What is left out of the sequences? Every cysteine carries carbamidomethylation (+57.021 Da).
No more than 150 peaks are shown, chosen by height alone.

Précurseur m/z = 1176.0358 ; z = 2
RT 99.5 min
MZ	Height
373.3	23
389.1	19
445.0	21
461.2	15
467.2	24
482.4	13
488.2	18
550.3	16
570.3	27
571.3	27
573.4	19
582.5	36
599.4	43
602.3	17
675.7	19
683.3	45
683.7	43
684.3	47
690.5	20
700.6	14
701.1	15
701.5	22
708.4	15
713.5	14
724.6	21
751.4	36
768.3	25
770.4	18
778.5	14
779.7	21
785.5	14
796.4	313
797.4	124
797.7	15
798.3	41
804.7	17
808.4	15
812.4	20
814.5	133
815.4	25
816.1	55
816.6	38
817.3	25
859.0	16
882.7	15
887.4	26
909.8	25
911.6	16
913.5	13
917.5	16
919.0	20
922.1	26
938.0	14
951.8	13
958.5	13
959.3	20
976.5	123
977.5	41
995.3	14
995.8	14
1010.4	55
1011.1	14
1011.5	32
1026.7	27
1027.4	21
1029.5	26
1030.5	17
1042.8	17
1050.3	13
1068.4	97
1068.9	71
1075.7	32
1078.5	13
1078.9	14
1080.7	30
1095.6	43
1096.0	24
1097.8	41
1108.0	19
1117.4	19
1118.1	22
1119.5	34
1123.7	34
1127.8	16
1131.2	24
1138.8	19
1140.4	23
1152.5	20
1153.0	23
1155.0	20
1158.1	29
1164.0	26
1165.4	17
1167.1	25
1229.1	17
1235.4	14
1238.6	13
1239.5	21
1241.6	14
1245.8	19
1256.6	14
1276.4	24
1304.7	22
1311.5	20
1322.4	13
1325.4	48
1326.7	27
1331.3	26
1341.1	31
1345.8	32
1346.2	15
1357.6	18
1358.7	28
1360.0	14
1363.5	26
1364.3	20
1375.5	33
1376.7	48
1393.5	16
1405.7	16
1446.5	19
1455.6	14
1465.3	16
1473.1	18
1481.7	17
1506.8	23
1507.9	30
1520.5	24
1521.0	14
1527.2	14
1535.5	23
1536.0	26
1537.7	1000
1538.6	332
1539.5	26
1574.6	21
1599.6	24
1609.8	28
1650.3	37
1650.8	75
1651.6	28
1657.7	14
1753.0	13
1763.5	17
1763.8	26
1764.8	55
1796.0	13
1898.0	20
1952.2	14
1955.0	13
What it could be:
* NTPFQLLPDSYVCPNCNSPK: 0.99
Mods: only the fixed ones
Monoisotopic mass: 2350.0722 Da
Intensity explained: 46%
Protein match: Rubredoxin-like domain-containing protein (AB1Y20_002042, A0AB34JA32)
Position in protein: 111-130
Taxon: Prymnesium parvum
Measured neutral mass: 2350.057 Da
Peaks accounted for:
570.3: b5-H2O
571.3: b5-NH3
683.3: b6-H2O
684.3: b6-NH3
701.5: b6
796.4: b7-H2O
814.5: b7
815.4: b7+i
816.6: y7
976.5: y8
977.5: y8+i
1026.7: b9
1068.4: y18^2
1075.7: y9
1095.6: b10-H2O
1358.7: b12-NH3
1537.7: y13
1538.6: y13+i
1650.8: y14
1651.6: y14+i
1763.8: y15

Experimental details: The sample derives from Prymnesium parvum. Sample details: strain: 12B1; material: lyophilized cell pellet; extract: tryptic peptides (urea/SDS lysate). The sample was digested using trypsin. The fragmentation method was CID, and the measurements were made on Orbitrap Fusion. Fragment m/z values are accurate only to about 0.5.